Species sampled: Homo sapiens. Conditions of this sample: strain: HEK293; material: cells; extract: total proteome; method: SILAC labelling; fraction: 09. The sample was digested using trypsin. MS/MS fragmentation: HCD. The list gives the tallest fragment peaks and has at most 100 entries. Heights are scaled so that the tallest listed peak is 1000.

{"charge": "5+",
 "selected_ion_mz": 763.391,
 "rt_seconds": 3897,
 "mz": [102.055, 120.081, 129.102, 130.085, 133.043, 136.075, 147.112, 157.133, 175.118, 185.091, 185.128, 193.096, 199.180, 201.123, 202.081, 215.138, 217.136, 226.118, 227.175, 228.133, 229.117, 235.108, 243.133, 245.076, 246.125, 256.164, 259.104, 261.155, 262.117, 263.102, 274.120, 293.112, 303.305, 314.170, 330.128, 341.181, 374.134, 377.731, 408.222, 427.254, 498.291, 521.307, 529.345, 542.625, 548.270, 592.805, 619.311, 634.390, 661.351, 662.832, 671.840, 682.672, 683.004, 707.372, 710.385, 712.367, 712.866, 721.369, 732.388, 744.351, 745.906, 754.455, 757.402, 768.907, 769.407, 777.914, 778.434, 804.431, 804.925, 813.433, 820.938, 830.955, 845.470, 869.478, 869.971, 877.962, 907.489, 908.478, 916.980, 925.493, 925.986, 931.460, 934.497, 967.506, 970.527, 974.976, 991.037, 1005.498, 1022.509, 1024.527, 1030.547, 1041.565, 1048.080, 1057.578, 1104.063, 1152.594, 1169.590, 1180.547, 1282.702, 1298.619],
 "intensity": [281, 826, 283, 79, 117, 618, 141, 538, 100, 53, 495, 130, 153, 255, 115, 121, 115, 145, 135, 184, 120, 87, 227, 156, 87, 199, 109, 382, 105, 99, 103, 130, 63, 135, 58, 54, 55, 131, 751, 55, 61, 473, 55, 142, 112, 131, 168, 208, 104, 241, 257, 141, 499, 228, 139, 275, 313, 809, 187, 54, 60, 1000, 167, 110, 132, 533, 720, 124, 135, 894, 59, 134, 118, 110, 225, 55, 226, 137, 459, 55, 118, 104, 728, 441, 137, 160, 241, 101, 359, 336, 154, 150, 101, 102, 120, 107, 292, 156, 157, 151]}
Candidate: EVGRKPPTFGDASVIALELLNSGYEFDEGSIIFNK [99%]
Modified residues: none | Chemical formula: C173H266N42O55 | Explained intensity: 63% | Bond coverage: 18 of 34 | From protein: ATP synthase F(1) complex subunit gamma, mitochondrial (ATP5F1C, P36542) | Residues: 155-189 | Taxon: Homo sapiens | Measured neutral mass: 3811.919 Da
Peaks accounted for:
ion	m/z
b16++	813.433
imm(F)	120.081
b14++	721.369
y3+	408.222
b18++	934.497
imm(Y)	136.075
int. IA-CO	157.133
b15++	777.914
int. IA	185.128
y4+	521.307
y2+	261.155
y9+	1022.509
b14-NH3++	712.866
y10+	1169.590
y1-H2O+	129.102
a1+	102.055
b14-H2O++	712.367
b13++	671.840
a2+	201.123
b13-H2O++	662.832
b19++	991.037
int. LE	243.133
y8+	907.489
b17++	869.971
y5+	634.390
int. LN	228.133
b12-H2O++	619.311
int. DE	245.076
int. LL-CO	199.180
y11+	1298.619
b16+++	542.625
y1+	147.112
b16-NH3++	804.925
int. ALE	314.170
int. LL	227.175
b15-NH3++	769.407
b11++	592.805
int. YE	293.112
b16-H2O++	804.431
int. LE-CO	215.138
b2+	229.117
b18-NH3++	925.986
int. NS	202.081
b15-H2O++	768.907
int. NSG	259.104
int. FN	262.117
int. FD	263.102
int. FD-CO	235.108
y1-NH3+	130.085
b18-H2O++	925.493
int. IALE	427.254